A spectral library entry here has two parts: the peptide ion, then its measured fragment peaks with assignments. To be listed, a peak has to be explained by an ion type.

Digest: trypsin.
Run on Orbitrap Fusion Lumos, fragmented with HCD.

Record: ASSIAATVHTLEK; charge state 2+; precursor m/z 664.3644
<peak mz="102.055" i="38.02"/> <Imm-E>
<peak mz="129.103" i="66.42"/> <y1-H2O>
<peak mz="130.087" i="21.31"/> <y1-NH3>
<peak mz="141.066" i="44.30"/> <b2-H2O>
<peak mz="147.113" i="34.95"/> <y1>
<peak mz="159.077" i="25.38"/> <b2>
<peak mz="228.099" i="87.32"/> <b3-H2O>
<peak mz="341.184" i="33.07"/> <b4-H2O>
<peak mz="490.289" i="21.53"/> <y4>
<peak mz="627.349" i="36.49"/> <y5>
<peak mz="726.417" i="22.50"/> <y6>
<peak mz="827.465" i="47.15"/> <y7>
<peak mz="898.502" i="72.49"/> <y8>
<peak mz="969.540" i="100.00"/> <y9>
Estimated probability: 99%

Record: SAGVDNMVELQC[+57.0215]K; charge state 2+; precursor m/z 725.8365
<peak mz="129.103" i="98.34"/> <y1-H2O>
<peak mz="130.087" i="15.30"/> <y1-NH3>
<peak mz="131.082" i="52.44"/> <a2>
<peak mz="147.113" i="31.03"/> <y1>
<peak mz="157.098" i="11.59"/> <internal GV>
<peak mz="159.077" i="39.09"/> <b2>
<peak mz="216.099" i="100.00"/> <b3>
<peak mz="228.135" i="12.46"/> <internal AGV>
<peak mz="230.078" i="13.44"/> <internal DN>
<peak mz="272.125" i="15.73"/> <internal GVD>
<peak mz="287.173" i="48.14"/> <a4>
<peak mz="307.145" i="65.67"/> <y2>
<peak mz="315.168" i="13.34"/> <b4>
<peak mz="412.185" i="11.13"/> <b5-H2O>
<peak mz="417.193" i="19.60"/> <y3-H2O>
<peak mz="418.177" i="22.97"/> <y3-NH3>
<peak mz="435.204" i="29.13"/> <y3>
<peak mz="527.212" i="22.03"/> <b6-NH3>
<peak mz="548.288" i="50.54"/> <y4>
<peak mz="659.320" i="11.49"/> <y5-H2O>
<peak mz="677.331" i="71.63"/> <y5>
<peak mz="776.399" i="72.02"/> <y6>
<peak mz="907.441" i="26.56"/> <y7>
<peak mz="1021.482" i="24.50"/> <y8>
<peak mz="1136.511" i="54.30"/> <y9>
Estimated probability: 99%

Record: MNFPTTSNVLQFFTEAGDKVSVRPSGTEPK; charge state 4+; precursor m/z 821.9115
<peak mz="120.081" i="21.00"/> <Imm-F>
<peak mz="171.113" i="5.44"/> <internal PT-CO>
<peak mz="199.108" i="5.56"/> <internal PT>
<peak mz="229.065" i="10.91"/> <b2-NH3>
<peak mz="244.166" i="18.60"/> <y2>
<peak mz="246.092" i="100.00"/> <b2>
<peak mz="393.161" i="32.02"/> <b3>
<peak mz="600.302" i="9.51"/> <y6-H2O>
<peak mz="715.366" i="4.99"/> <y7>
<peak mz="723.876" i="15.17"/> <y27^4+>
<peak mz="724.127" i="22.26"/> <y27^4+ isotope>
<peak mz="724.378" i="21.09"/> <y27^4+ 2nd isotope>
<peak mz="728.894" i="4.75"/> <y14^2+>
<peak mz="760.644" i="19.43"/> <y28^4+>
<peak mz="760.894" i="26.85"/> <y28^4+ isotope>
<peak mz="761.145" i="23.71"/> <y28^4+ 2nd isotope>
<peak mz="764.412" i="8.19"/> <y15^2+>
<peak mz="828.929" i="8.20"/> <y16^2+>
<peak mz="865.115" i="6.79"/> <y24^3+>
<peak mz="879.456" i="12.60"/> <y17^2+>
<peak mz="879.959" i="14.81"/> <y17^2+ isotope>
<peak mz="898.798" i="4.96"/> <y25^3+>
<peak mz="899.133" i="9.72"/> <y25^3+ isotope>
<peak mz="932.480" i="10.80"/> <y26^3+>
<peak mz="952.992" i="15.61"/> <y18^2+>
<peak mz="964.832" i="83.21"/> <y27^3+>
<peak mz="1013.855" i="16.92"/> <y28^3+>
<peak mz="1026.526" i="17.73"/> <y19^2+>
<peak mz="1090.556" i="14.19"/> <y20^2+>
<peak mz="1147.098" i="19.71"/> <y21^2+>
<peak mz="1325.668" i="7.40"/> <b24-NH3^2+>
<peak mz="1347.694" i="5.30"/> <y25^2+>
Estimated probability: 99%

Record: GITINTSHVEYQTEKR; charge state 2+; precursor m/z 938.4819
<peak mz="143.118" i="39.91"/> <a2>
<peak mz="171.113" i="19.54"/> <b2>
<peak mz="175.120" i="68.86"/> <y1>
<peak mz="187.145" i="21.43"/> <internal IT-CO>
<peak mz="215.140" i="9.81"/> <internal IT>
<peak mz="216.099" i="10.02"/> <internal NT>
<peak mz="254.151" i="51.36"/> <b3-H2O>
<peak mz="272.162" i="100.00"/> <b3>
<peak mz="303.215" i="65.30"/> <y2>
<peak mz="329.184" i="17.36"/> <internal TIN>
<peak mz="367.236" i="29.46"/> <b4-H2O>
<peak mz="432.259" i="10.76"/> <y3>
<peak mz="533.307" i="21.38"/> <y4>
<peak mz="595.305" i="14.95"/> <y9^2+>
<peak mz="638.820" i="12.04"/> <y10^2+>
<peak mz="661.366" i="22.78"/> <y5>
<peak mz="689.345" i="17.76"/> <y11^2+>
<peak mz="737.857" i="11.93"/> <y12-NH3^2+>
<peak mz="746.366" i="42.76"/> <y12^2+>
<peak mz="796.435" i="13.18"/> <a8>
<peak mz="802.908" i="34.36"/> <y13^2+>
<peak mz="806.419" i="14.45"/> <b8-H2O>
<peak mz="824.430" i="72.22"/> <b8>
<peak mz="844.923" i="13.88"/> <y14-NH3^2+>
<peak mz="853.432" i="57.07"/> <y14^2+>
<peak mz="895.502" i="9.03"/> <a9>
<peak mz="923.498" i="29.29"/> <b9>
<peak mz="929.481" i="35.96"/> <parent-H2O^2+>
<peak mz="929.977" i="84.26"/> <parent-NH3^2+>
<peak mz="936.455" i="8.67"/> <y7-NH3>
<peak mz="953.472" i="88.21"/> <y7>
<peak mz="1052.542" i="90.79"/> <b10>
<peak mz="1189.601" i="64.81"/> <y9>
<peak mz="1276.633" i="59.36"/> <y10>
<peak mz="1377.680" i="35.48"/> <y11>
<peak mz="1491.724" i="46.78"/> <y12>
Estimated probability: 99%